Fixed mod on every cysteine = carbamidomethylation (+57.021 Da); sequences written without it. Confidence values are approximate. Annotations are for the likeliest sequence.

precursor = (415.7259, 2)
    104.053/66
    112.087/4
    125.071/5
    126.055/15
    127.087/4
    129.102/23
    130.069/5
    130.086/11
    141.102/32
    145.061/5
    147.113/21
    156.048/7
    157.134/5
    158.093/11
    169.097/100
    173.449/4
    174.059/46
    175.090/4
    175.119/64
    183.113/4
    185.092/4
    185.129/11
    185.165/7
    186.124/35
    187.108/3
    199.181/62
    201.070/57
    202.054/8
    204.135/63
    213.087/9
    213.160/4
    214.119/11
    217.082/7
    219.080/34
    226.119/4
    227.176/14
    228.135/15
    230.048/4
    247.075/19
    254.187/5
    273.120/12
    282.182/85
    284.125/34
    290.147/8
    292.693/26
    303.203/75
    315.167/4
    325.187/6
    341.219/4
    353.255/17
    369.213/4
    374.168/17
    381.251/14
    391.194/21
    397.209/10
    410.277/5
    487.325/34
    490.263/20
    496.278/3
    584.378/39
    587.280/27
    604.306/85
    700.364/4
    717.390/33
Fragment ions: 147.113 (y1 +K), 204.135 (y2 +G), 303.203 (y3 +V), 487.325 (y5 +AI), 584.378 (y6 +P), 292.693 (y6++), 247.075 (b2 +MD), 129.102 (y1-H2O), 130.086 (y1-NH3), 186.124 (y2-H2O), 187.108 (y2-NH3), 219.080 (a2), 282.182 (int. PAI), 284.125 (int. DPA), 341.219 (int. AIVG), 381.251 (int. PAIV), 397.209 (int. DPAI), 104.053 (Imm-M)
ID: MDPAIVGK
Match confidence: almost certain
PTMs: none; Theoretical neutral mass: 829.4368 Da; Precursor error: +0.6 ppm; Matched intensity: 43%; Cleavages seen: 5 of 7; Protein: Large ribosomal subunit protein uL1 (rplA, Q8RHI3); Protein positions: 225-232; Protein's organism: Fusobacterium nucleatum; Residues whose order the peaks leave open: M1-D2, A4-I5

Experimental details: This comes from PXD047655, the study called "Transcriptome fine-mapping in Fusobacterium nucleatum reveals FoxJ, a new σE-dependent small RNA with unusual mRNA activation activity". Species: Fusobacterium nucleatum subsp. nucleatum ATCC 23726. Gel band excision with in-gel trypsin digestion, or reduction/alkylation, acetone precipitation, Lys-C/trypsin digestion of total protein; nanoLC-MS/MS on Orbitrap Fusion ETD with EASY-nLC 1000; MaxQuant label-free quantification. Sample conditions: strain: ATCC 23726; material: cells; genome: NZ_CP028109.1. Digestion protease: trypsin. Fragmentation by HCD; spectra measured on Orbitrap Fusion.